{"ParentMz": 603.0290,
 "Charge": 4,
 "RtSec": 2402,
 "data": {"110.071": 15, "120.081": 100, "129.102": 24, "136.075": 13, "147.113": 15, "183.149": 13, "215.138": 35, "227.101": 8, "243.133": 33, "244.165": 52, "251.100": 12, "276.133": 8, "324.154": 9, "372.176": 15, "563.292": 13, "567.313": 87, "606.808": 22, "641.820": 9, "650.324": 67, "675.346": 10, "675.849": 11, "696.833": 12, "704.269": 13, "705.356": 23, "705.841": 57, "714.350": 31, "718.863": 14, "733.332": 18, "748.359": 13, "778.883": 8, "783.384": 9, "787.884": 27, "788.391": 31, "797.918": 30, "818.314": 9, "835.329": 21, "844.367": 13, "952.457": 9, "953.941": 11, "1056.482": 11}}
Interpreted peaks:
  147.11 y1
  244.17 y2
  567.31 y5
  563.29 y10(2+)
  606.81 y11(2+)
  650.32 y12(2+)
  714.35 y13(2+)
  787.88 y14(2+)
  953.94 y17(2+)
  243.13 b2
  372.18 b3
  835.33 b7
  129.10 y1-H2O
  952.46 y8-NH3
  705.84 y13-NH3(2+)
  778.88 y14-H2O(2+)
  844.37 b15-H2O(2+)
  215.14 a2
  227.10 int. PE
  276.13 int. FQ
  324.15 int. PPE
  110.07 H immonium
  120.08 F immonium
  788.39 y14(2+) M+1
Interpretation: LEEMSNMFQSSGVQHHPPEPK (0.99)
Elemental formula: C103H157N29O34S2 | Calculated monoisotopic mass: 2408.0889 Da | Precursor mass error: -0.8 ppm | Intensity explained: 76% | Backbone bonds with an ion: 11 of 20 | Order taken from the database: L1-E2, S5-M7, G12-H16, P17-E19

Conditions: Source organism: Homo sapiens. The digestion used trypsin. Fragmented using HCD.